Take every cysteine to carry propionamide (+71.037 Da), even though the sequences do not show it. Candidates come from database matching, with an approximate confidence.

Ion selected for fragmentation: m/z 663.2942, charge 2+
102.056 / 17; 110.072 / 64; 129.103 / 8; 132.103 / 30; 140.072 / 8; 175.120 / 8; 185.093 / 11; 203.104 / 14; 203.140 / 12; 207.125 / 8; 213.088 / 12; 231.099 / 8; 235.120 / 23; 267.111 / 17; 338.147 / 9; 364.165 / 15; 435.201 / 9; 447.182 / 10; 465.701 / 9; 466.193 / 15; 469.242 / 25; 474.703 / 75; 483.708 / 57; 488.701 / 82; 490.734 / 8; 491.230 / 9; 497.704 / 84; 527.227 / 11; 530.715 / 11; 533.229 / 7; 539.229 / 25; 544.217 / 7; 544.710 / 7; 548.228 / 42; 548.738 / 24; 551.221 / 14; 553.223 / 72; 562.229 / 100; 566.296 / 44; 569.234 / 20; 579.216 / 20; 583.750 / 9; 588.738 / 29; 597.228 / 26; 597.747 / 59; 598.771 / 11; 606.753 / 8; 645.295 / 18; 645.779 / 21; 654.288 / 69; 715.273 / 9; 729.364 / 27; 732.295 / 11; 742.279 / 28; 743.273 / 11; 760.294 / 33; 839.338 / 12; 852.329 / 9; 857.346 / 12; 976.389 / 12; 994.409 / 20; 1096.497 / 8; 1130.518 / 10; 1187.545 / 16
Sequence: ETDNHYPHEAL 99%
Modifications: none
Chemical formula: C57H80N16O21
Calculated mass: 1324.5684 Da
Error: +4.1 ppm
Matched intensity: 70%
Bond coverage: 9 of 10
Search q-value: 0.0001
Protein match: Beta-ketoacyl-[acyl-carrier-protein] synthase III (fabH, A0A1M6ELZ2)
Position in protein: 341-351
Residues the ladder does not order: N4-H5
Ion assignments: 102.056 -> a1, 110.072 -> imm. H, 132.103 -> y1, 203.104 -> a2, 203.140 -> y2, 207.125 -> internal PH-CO, 213.088 -> b2-H2O, 231.099 -> b2, 235.120 -> internal PH, 267.111 -> internal HE, 338.147 -> internal HEA, 364.165 -> internal PHE, 435.201 -> internal PHEA, 469.242 -> y4, 488.701 -> b8-H2O++, 490.734 -> y8++, 497.704 -> b8++, 527.227 -> internal YPHE, 553.223 -> b9-H2O++, 562.229 -> b9++, 566.296 -> y5, 569.234 -> a5, 579.216 -> b5-H2O, 588.738 -> b10-H2O++, 597.228 -> b5, 597.747 -> b10++, 598.771 -> y10++, 654.288 -> p-H2O++, 729.364 -> y6, 732.295 -> a6, 742.279 -> b6-H2O, 743.273 -> b6-NH3, 760.294 -> b6, 839.338 -> b7-H2O, 857.346 -> b7, 976.389 -> b8-H2O, 994.409 -> b8

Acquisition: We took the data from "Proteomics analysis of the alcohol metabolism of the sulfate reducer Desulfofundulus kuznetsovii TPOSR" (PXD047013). The material is from Desulfofundulus sp. TPOSR. Recorded for this sample: strain: TPOSR (DSM 110707); genome: GCF_011393055.1; material: cells; treatment: lactate (20 mM) as electron donor; time: mid-exponential phase. Cleavage enzyme: trypsin. Instrument used: Orbitrap Exploris 480. Fragmentation used: HCD.